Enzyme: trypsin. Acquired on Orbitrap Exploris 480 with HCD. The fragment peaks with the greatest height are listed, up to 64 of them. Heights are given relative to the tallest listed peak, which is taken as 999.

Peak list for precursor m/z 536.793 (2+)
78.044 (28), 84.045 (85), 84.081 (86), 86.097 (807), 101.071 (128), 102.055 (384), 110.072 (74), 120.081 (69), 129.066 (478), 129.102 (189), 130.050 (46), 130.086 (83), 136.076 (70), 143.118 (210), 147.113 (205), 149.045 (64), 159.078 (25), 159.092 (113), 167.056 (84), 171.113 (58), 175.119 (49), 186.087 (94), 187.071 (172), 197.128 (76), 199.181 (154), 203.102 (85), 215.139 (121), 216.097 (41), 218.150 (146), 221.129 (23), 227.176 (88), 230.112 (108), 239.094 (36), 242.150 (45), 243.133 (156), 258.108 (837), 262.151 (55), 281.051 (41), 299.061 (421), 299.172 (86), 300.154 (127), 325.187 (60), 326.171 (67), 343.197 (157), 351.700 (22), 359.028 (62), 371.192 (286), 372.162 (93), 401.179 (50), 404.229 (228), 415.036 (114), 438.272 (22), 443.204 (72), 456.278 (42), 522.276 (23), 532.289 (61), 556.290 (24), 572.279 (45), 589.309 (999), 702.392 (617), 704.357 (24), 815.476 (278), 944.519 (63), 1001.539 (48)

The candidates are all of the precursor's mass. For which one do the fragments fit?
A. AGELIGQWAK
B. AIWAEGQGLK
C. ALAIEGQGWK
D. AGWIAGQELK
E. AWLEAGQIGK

The answer is A, AGELIGQWAK.

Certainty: secure, 99%
Ions assigned: y1 147.113 | y2 218.150 | y3 404.229 | y4 532.289 | y5 589.309 | y6 702.392 | y6^2+ 351.700 | y7 815.476 | y8 944.519 | y9 1001.539 | b2 129.066 | b3 258.108 | b4 371.192 | y1-H2O 129.102 | y1-NH3 130.086 | y5-NH3 572.279 | a2 101.071 | a3 230.112 | a4 343.197 | internal IG-CO 143.118 | internal GE-CO 159.078 | internal IG 171.113 | internal GQ 186.087 | internal GE 187.071 | internal LI-CO 199.181 | internal EL-CO 215.139 | internal LI 227.176 | internal EL 243.133 | internal IGQ 299.172 | internal GEL 300.154 | internal GQWA 443.204 | imm E-H2O 84.045 | imm K-NH3 84.081 | imm L/I 86.097 | imm E 102.055 | imm W 159.092